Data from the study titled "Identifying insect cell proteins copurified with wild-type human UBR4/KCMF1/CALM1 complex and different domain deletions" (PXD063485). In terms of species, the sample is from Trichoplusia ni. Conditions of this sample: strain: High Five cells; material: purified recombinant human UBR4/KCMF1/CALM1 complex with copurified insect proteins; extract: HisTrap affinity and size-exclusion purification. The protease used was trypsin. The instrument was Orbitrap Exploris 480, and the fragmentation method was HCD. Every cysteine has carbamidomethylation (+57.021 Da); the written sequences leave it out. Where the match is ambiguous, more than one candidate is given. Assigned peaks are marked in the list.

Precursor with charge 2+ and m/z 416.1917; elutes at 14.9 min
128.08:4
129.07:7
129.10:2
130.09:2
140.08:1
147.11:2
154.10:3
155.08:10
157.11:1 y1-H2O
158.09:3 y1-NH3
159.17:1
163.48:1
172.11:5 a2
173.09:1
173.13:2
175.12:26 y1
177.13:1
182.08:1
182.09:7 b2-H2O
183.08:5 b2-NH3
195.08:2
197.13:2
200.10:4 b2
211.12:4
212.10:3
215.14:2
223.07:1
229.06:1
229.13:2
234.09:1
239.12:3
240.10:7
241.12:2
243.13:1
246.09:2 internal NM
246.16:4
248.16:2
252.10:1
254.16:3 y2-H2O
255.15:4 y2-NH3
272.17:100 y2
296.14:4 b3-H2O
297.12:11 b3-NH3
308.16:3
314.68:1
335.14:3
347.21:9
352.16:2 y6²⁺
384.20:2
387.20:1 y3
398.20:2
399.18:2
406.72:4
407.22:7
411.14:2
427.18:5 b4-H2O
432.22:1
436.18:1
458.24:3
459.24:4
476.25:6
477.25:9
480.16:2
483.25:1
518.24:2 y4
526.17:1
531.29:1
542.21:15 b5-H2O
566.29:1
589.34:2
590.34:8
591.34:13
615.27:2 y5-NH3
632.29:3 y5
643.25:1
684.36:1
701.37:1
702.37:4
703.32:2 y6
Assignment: QANMDPR
Posterior probability: 99%
PTMs: none | Mass error: -2.0 ppm | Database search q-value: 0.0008 | From protein: Protein 4.1 homolog isoform X1 (LOC113494423, A0A7E5VJS5) | Position in protein: 1061-1067